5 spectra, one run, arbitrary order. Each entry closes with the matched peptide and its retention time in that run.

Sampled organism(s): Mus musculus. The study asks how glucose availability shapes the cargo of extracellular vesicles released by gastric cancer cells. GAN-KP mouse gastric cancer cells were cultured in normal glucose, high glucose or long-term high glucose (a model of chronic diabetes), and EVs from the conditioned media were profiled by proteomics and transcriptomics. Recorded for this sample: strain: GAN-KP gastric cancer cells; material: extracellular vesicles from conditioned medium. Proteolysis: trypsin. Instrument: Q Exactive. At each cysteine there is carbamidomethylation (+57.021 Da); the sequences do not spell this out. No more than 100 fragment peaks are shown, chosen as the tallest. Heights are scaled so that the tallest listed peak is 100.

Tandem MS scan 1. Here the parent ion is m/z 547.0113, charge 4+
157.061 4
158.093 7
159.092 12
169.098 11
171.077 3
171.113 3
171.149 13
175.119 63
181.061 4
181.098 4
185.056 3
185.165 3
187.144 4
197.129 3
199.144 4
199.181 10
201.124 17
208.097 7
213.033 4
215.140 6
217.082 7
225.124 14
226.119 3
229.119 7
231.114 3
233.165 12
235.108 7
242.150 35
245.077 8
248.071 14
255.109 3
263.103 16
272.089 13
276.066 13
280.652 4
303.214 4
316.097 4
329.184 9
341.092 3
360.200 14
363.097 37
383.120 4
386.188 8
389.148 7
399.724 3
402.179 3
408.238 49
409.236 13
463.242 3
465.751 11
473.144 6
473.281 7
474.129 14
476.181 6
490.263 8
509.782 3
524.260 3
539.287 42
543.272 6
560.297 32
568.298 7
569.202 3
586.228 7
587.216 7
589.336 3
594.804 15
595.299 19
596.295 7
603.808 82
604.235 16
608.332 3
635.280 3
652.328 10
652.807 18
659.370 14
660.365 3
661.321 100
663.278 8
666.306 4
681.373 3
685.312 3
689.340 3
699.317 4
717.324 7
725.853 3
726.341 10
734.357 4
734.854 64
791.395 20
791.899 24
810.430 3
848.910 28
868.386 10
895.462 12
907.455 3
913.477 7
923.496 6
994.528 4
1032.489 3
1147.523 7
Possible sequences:
#1 LQSCDLFDEFDRVPCKR - 99%
Matched peaks: 158.093 is y1-17 | 175.119 is y1 | 197.129 is int. VP | 201.124 is int. DL-28 | 217.082 is int. DE-28 | 225.124 is b2-17 | 229.119 is int. DL | 235.108 is int. FD-28 | 242.150 is b2 | 245.077 is int. DE | 248.071 is int. SC | 263.103 is int. FD | 276.066 is int. CD | 280.652 is y4^2+ | 303.214 is y2 | 329.184 is b3 | 363.097 is int. SCD | 386.188 is int. PCK | 389.148 is int. CDL | 399.724 is y6-17^2+ | 408.238 is y6^2+ | 463.242 is y3 | 465.751 is y7^2+ | 476.181 is int. SCDL | 539.287 is y8^2+ | 543.272 is y4-17 | 560.297 is y4 | 586.228 is b5-18 | 587.216 is b5-17 | 594.804 is y9-18^2+ | 595.299 is y9-17^2+ | 603.808 is y9^2+ | 604.235 is b5 | 652.807 is y10-17^2+ | 659.370 is y5 | 661.321 is y10^2+ | 699.317 is b6-18 | 717.324 is b6 | 725.853 is y11-18^2+ | 726.341 is y11-17^2+ | 734.854 is y11^2+ | 791.395 is y12^2+ | 791.899 is y12^2+ 13C | 848.910 is y13^2+ | 913.477 is y7-17
Elution time: 42.2 minutes

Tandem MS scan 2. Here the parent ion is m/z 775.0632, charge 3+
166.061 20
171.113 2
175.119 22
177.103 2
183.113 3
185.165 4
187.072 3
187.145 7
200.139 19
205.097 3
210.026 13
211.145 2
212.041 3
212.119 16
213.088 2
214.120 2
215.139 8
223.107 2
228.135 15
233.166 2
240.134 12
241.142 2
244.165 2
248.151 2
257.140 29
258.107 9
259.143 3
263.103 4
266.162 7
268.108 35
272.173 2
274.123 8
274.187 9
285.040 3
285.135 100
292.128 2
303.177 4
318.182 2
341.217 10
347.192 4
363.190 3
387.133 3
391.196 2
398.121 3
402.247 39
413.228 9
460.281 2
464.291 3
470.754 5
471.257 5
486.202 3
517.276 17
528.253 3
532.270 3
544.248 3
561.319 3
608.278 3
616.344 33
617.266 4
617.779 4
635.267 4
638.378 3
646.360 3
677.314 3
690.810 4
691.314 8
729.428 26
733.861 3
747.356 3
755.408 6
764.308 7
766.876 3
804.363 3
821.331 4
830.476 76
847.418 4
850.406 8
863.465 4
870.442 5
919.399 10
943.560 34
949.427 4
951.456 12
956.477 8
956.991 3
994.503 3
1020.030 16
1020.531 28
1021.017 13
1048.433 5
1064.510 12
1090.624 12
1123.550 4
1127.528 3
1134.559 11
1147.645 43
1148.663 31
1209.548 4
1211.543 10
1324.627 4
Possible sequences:
#1 FHKFDEDEKGFITIVDVQR - 99%
Matched peaks: 175.119 is y1 | 177.103 is int. GF-28 | 187.145 is int. IT-28 | 200.139 is int. VQ-28 | 205.097 is int. GF | 215.139 is int. IT | 228.135 is int. VQ | 257.140 is a2 | 259.143 is y4^2+ | 263.103 is int. FD | 266.162 is int. HK | 285.135 is b2 | 303.177 is y2 | 318.182 is int. GFI | 391.196 is int. KFD | 402.247 is y3 | 413.228 is b3 | 517.276 is y4 | 608.278 is b10-18^2+ | 616.344 is y5 | 638.378 is y11^2+ | 690.810 is b11^2+ | 729.428 is y6 | 747.356 is b12^2+ | 804.363 is b6 | 830.476 is y7 | 919.399 is b7 | 943.560 is y8 | 1020.030 is y17^2+ | 1020.531 is y17^2+ 13C | 1048.433 is b8 | 1090.624 is y9 | 1147.645 is y10
Elution time: 39.9 minutes

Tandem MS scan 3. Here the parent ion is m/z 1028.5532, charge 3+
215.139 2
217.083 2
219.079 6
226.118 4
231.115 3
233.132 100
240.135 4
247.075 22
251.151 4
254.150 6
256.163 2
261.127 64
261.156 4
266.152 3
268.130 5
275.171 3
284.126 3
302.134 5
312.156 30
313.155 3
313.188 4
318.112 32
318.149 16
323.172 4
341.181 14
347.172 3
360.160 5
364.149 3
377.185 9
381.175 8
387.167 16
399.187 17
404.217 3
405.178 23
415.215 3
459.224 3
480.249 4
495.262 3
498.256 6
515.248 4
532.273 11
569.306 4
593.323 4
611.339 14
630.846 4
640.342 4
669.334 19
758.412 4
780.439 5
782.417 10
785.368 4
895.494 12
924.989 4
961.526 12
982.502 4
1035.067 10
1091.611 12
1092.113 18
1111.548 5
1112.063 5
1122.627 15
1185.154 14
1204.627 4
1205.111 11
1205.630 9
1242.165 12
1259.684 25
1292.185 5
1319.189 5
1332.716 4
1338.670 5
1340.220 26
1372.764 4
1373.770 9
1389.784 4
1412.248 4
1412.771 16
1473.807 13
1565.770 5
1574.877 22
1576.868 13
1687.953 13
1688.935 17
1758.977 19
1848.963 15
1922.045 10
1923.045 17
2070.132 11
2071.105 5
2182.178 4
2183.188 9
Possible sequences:
#1 M[+15.9949]LGSPVDSVLFYAITTLHNLLLHQEGAK - 99%
Matched peaks: 215.139 is int. IT | 233.132 is a2 | 251.151 is int. LH | 254.150 is b3-64 | 261.127 is b2 | 275.171 is y3 | 284.126 is int. VDS-18 | 302.134 is int. VDS | 312.156 is int. PVD | 318.149 is b3 | 341.181 is b4-64 | 377.185 is a4 | 387.167 is b4-18 | 399.187 is int. SPVD | 404.217 is y4 | 405.178 is b4 | 415.215 is int. DSVL | 495.262 is int. LFYA | 498.256 is int. PVDSV | 515.248 is y5-17 | 532.273 is y5 | 611.339 is int. PVDSVL | 669.334 is y6 | 782.417 is y7 | 895.494 is y8 | 961.526 is y17^2+ | 1035.067 is y18^2+ | 1091.611 is y19^2+ | 1092.113 is y19^2+ 13C | 1122.627 is y10 | 1242.165 is y22^2+ | 1259.684 is y11 | 1340.220 is y24^2+ | 1372.764 is y12 | 1412.248 is y26^2+ | 1473.807 is y13 | 1574.877 is y14 | 1687.953 is y15 | 1758.977 is y16 | 1922.045 is y17 | 1923.045 is y17 13C | 2182.178 is y19 | 2183.188 is y19 13C
Elution time: 95.2 minutes

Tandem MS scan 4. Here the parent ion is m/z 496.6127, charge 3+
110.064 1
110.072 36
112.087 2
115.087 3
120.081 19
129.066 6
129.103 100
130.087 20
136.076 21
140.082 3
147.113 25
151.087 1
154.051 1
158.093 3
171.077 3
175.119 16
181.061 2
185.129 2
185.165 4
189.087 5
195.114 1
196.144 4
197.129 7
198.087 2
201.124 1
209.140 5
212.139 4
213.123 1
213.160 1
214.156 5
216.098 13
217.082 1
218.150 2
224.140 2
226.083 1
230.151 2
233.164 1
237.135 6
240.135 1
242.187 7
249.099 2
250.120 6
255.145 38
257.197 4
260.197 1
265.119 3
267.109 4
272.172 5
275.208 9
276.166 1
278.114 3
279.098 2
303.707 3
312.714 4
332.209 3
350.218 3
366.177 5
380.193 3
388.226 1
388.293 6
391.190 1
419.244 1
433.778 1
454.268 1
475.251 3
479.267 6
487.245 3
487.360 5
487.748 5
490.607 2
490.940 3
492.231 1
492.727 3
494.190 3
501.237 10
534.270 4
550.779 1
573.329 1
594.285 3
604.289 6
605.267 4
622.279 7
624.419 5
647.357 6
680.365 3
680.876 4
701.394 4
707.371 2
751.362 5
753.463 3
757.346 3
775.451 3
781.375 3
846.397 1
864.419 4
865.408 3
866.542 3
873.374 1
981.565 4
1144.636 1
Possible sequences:
#1 KTNYDIEHVIKK - 99%
Matched peaks: 110.072 is immonium H | 129.103 is y1-18 | 130.087 is y1-17 | 136.076 is immonium Y | 147.113 is y1 | 212.139 is b2-18 | 213.123 is b2-17 | 230.151 is b2 | 257.197 is y2-18 | 275.208 is y2 | 312.714 is y5^2+ | 350.218 is int. HVI | 366.177 is int. EHV | 380.193 is int. IEH | 388.293 is y3 | 433.778 is y7^2+ | 487.360 is y4 | 490.607 is precursor-18^3+ | 490.940 is precursor-17^3+ | 492.231 is b8-18^2+ | 492.727 is b8-17^2+ | 494.190 is int. TNYD | 501.237 is b8^2+ | 550.779 is b9^2+ | 594.285 is a5 | 605.267 is b5-17 | 622.279 is b5 | 624.419 is y5 | 680.365 is y11^2+ | 753.463 is y6 | 846.397 is b7-18 | 864.419 is b7 | 866.542 is y7 | 981.565 is y8 | 1144.636 is y9
Elution time: 15.0 minutes

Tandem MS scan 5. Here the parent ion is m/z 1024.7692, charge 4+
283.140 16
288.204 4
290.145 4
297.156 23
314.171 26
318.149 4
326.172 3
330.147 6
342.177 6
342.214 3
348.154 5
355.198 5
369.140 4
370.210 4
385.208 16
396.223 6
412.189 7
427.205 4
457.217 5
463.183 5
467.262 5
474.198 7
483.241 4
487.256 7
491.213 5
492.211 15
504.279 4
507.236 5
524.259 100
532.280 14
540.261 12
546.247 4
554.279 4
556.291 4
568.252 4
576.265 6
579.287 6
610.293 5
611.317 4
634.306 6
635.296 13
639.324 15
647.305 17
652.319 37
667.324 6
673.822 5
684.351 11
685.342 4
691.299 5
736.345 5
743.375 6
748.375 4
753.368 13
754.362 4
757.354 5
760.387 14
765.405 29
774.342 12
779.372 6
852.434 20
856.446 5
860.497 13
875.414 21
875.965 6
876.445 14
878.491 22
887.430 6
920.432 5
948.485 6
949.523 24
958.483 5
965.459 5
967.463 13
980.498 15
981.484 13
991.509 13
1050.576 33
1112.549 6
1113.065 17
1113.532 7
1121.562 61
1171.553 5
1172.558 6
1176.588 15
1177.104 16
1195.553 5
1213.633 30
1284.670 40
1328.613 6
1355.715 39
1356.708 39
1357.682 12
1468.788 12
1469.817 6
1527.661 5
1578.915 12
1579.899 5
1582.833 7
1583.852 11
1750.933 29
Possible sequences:
#1 ALEAFDLDPAQWGVNVQPYSGSPANLAAYTALLQPHDR - 99%
Matched peaks: 283.140 is int. PAN | 290.145 is y2 | 297.156 is int. PAQ | 314.171 is b3 | 318.149 is y5-17^2+ | 326.172 is int. LDP | 330.147 is int. EAF-18 | 342.177 is int. NVQ | 348.154 is int. EAF | 370.210 is int. GVNV | 385.208 is b4 | 396.223 is int. PANL | 427.205 is y3 | 457.217 is int. WGVN | 463.183 is int. EAFD | 467.262 is int. PANLA | 491.213 is int. FDLD | 492.211 is int. PYSGS | 504.279 is a5 | 507.236 is y4-17 | 524.259 is y4 | 532.280 is b5 | 540.261 is int. PAQWG | 634.306 is y5-18 | 635.296 is y5-17 | 639.324 is int. PAQWGV | 647.305 is b6 | 652.319 is y5 | 748.375 is y6-17 | 760.387 is b7 | 765.405 is y6 | 875.414 is b8 | 875.965 is y16^2+ | 878.491 is y7 | 949.523 is y8 | 991.509 is y19^2+ | 1050.576 is y9 | 1112.549 is y21-18^2+ | 1113.065 is y21-17^2+ | 1121.562 is y21^2+ | 1171.553 is b11 | 1172.558 is b11 13C | 1176.588 is y22-18^2+ | 1213.633 is y10 | 1284.670 is y11 | 1355.715 is y12 | 1356.708 is y12 13C | 1468.788 is y13 | 1582.833 is y14 | 1750.933 is y16
Elution time: 76.8 minutes